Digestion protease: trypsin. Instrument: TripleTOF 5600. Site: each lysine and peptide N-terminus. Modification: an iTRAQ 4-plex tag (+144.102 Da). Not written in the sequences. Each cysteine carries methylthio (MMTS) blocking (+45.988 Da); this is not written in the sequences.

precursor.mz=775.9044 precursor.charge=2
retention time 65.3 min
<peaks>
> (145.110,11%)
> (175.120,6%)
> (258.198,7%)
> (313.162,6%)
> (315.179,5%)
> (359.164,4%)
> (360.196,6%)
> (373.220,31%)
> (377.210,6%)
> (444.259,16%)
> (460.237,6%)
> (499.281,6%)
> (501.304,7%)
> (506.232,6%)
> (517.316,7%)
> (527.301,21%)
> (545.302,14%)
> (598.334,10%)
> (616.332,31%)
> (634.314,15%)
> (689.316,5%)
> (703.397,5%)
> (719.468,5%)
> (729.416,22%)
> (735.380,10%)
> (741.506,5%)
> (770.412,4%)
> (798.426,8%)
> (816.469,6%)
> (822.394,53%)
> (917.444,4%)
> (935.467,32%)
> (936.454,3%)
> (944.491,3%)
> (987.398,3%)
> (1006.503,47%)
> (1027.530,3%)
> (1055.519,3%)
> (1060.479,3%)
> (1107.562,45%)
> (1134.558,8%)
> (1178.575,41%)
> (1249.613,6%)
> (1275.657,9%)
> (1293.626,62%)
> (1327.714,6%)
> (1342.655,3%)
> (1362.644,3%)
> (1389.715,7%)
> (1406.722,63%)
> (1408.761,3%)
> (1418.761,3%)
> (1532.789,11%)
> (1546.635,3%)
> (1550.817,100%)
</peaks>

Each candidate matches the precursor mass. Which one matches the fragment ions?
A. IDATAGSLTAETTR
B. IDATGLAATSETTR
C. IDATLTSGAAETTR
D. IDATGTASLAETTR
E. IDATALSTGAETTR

IDATALSTGAETTR, option E. Count the b and y ions that match: 12 for A, 10 for B, 10 for C, 10 for D and 16 for E.

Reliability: 0.99
Peak labels:
1550.817  prec+
1293.626  y13+
822.394  y8+
1006.503  y10+
1107.562  y11+
935.467  y9+
616.332  b5+
373.220  b2+
729.416  b6+
527.301  b4-H2O+
444.259  b3+
634.314  y6+
545.302  b4+
145.110  intact tag
598.334  b5-H2O+
1275.657  b12+
258.198  b1+
816.469  b7+
175.120  y1+
377.210  y3+